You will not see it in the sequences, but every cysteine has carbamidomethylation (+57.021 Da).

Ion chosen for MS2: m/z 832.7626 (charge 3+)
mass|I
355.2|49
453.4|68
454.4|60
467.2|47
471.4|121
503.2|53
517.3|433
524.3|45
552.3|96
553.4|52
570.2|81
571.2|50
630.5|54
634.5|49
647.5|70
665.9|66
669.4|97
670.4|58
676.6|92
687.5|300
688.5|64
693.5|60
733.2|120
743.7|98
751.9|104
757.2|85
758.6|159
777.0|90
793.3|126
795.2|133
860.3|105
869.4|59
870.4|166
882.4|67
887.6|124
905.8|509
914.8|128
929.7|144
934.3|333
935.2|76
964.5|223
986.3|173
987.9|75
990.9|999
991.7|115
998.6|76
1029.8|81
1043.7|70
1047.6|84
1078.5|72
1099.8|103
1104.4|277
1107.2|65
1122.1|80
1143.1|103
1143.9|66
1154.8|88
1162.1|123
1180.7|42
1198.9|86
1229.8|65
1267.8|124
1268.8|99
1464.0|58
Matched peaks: 517.3 y4 | 630.5 y5 +I | 687.5 y6 +G | 758.6 y7 +A | 887.6 y8 +E | 1229.8 y11 +TLQ | 914.8 y16(2+) | 964.5 y17(2+) +V | 471.4 b4 | 1154.8 b10 | 1267.8 b11 +I | 634.5 b11(2+) | 870.4 b15(2+) | 905.8 b16(2+) +A | 934.3 b17(2+) +G | 990.9 b18(2+) +I | 1047.6 b19(2+) +N | 1104.4 b20(2+) +L | 1162.1 b21(2+) +D | 998.6 y9-NH3 | 453.4 b4-H2O | 552.3 b5-H2O | 688.5 y6 13C | 1268.8 b11 13C
Candidates, best first:
- (+26.02)-VEESVVNQGWITLQEAGINLDR, probability 75%

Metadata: This sample is of Homo sapiens origin. Sample details: strain: MDA-MB-231; material: cells; extract: avidin pulldown of biotinylated proteins. Proteins were digested with trypsin. The data come from LTQ Orbitrap Velos. MS2 resolution: low (0.5 m/z tolerance).